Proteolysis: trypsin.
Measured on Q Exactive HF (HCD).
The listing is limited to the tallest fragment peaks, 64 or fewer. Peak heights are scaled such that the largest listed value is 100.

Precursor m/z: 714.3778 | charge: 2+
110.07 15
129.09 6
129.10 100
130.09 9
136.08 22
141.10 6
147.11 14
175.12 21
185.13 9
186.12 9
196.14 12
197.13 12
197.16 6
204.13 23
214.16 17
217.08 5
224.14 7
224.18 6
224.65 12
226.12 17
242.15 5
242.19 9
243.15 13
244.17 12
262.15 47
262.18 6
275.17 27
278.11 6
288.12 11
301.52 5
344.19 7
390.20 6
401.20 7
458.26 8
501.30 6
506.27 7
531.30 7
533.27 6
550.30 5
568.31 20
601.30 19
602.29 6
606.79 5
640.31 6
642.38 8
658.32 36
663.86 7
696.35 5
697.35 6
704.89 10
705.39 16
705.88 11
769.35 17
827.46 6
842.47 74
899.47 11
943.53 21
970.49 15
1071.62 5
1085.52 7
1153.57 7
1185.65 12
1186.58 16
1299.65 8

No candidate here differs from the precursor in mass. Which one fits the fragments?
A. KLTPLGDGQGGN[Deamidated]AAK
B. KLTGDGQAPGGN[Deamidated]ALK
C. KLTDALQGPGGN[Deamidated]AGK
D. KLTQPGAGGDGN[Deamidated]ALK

C.

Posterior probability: 98%
Matched peaks: 147.11 is y1 +K, 204.13 is y2 +G, 275.17 is y3 +A, 390.20 is y4 +N[Deamidated], 601.30 is y7 +PGG, 658.32 is y8 +G, 970.49 is y11 +ALQ, 1085.52 is y12 +D, 1186.58 is y13 +T, 1299.65 is y14 +L, 242.19 is b2 +KL, 458.26 is b4 +TD, 642.38 is b6 +AL, 827.46 is b8 +QG, 1153.57 is b12, 129.10 is y1-H2O, 130.09 is y1-NH3, 186.12 is y2-H2O, 769.35 is y9-NH3, 224.18 is b2-H2O, 288.12 is internal TDA, 401.20 is internal LTDA